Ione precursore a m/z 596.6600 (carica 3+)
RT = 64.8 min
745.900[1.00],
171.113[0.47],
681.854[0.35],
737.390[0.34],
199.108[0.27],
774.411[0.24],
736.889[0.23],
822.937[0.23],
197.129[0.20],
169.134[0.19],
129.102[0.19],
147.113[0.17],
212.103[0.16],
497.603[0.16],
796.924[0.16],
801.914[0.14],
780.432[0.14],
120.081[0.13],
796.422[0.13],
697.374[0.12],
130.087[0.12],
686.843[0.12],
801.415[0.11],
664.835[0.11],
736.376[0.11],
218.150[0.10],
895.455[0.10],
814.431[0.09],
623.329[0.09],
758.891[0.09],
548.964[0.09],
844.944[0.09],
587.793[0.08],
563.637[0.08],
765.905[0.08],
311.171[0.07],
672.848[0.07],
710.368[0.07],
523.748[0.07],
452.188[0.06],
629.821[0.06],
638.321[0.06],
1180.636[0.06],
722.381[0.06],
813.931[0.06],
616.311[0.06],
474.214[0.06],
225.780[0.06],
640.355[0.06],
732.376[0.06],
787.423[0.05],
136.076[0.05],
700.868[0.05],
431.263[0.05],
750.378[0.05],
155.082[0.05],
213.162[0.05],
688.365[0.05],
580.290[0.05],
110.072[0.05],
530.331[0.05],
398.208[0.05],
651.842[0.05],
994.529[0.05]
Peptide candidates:
1. VPTPNVSVVDLVVNVAK with a potassium ion in place of a proton (+37.956 Da); the site is not settled (fairly confident)
Fragment ions:
129.102	y1-H2O
130.087	y1-NH3
147.113	y1
169.134	a2
197.129	b2
218.150	y2
311.171	int. PNV
431.263	y4
497.603	y14+++
530.331	y5
563.637	y16+++
640.355	y12++
688.365	y13-H2O++
697.374	y13++
736.889	y14-H2O++
737.390	y14-NH3++
745.900	y14++
787.423	y15-H2O++
796.422	y15++
796.924	y15++ isotope
844.944	y16++
895.455	y8
994.529	y9
1180.636	y11

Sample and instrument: Proteolytic enzyme: trypsin. The data were collected using HCD fragmentation.